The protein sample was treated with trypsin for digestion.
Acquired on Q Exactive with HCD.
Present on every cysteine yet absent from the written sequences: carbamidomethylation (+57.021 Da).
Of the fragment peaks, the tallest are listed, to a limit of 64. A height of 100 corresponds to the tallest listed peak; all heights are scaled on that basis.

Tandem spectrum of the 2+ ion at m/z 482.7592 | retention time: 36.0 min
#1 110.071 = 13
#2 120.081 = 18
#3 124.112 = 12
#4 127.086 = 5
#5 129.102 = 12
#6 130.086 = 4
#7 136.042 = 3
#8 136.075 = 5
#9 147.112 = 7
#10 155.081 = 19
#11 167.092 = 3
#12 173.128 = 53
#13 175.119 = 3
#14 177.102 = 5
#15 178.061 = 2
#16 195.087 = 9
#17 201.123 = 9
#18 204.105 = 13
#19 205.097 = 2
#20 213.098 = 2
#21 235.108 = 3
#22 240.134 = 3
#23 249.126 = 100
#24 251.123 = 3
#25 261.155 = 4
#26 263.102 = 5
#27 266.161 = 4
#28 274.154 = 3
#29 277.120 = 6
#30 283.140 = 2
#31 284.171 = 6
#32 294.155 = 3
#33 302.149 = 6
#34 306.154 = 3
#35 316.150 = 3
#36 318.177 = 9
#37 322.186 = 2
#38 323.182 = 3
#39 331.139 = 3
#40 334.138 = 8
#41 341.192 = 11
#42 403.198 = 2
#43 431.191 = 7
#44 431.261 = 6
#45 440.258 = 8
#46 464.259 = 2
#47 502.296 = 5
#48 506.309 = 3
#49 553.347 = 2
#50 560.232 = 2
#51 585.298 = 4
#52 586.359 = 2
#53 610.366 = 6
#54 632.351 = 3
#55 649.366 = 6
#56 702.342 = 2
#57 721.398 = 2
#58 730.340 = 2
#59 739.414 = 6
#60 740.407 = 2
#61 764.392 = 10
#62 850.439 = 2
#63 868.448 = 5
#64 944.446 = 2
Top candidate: SLDFALGNK
Assignment confidence: 99%
Modifications: none | Chemical formula: C43H69N11O14 | Calculated mass: 963.5025 Da | Precursor mass error: +1.3 ppm | Intensity explained: 32% | Cleavages seen: 7 of 8 | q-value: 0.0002 | Measured neutral mass: 963.504 Da | Residues whose order the peaks leave open: S1-L2
Assignments:
120.081 → immonium F
129.102 → y1-H2O
130.086 → y1-NH3
147.112 → y1
173.128 → a2
201.123 → b2
261.155 → y2
316.150 → b3
318.177 → y3
334.138 → internal DFA
431.261 → y4
502.296 → y5
649.366 → y6
764.392 → y7